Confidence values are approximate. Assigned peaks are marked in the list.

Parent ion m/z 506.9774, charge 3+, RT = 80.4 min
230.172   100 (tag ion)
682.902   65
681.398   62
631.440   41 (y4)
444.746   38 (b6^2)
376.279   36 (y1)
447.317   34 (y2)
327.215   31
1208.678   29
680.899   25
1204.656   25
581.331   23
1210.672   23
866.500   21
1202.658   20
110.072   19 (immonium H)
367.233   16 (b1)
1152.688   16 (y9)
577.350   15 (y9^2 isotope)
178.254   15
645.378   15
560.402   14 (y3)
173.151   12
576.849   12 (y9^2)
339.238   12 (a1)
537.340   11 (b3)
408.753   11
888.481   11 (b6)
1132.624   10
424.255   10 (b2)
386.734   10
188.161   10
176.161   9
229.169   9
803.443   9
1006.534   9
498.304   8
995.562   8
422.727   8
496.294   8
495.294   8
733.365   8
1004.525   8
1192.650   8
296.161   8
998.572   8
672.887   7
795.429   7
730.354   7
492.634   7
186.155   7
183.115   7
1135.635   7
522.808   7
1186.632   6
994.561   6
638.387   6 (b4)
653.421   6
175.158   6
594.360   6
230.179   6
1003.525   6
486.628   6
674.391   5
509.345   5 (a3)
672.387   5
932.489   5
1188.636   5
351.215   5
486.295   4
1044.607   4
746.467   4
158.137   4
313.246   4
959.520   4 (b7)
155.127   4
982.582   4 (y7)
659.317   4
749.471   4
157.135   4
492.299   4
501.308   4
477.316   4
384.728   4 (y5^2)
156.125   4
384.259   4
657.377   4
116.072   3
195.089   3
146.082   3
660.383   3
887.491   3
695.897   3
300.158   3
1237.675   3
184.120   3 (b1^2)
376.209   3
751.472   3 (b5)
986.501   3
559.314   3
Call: (tmt)-HGLTIDALAK(tmt) + a sodium ion in place of a proton (+21.982 Da) (site open)
How sure: highly likely
Protein: Peptidoglycan-binding LysM (Dhaf_2242, B8FSR2)
Organism: Desulfitobacterium hafniense
Measured neutral mass: 1517.910 Da

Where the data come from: The origin of the sample is Desulfitobacterium hafniense DCB-2. Recorded for this sample: strain: DCB-2; material: cells; extract: OFF-Gel peptide fraction; fraction: 09. Digested with trypsin. Instrument used: Orbitrap Fusion Lumos. Fragmentation used: HCD.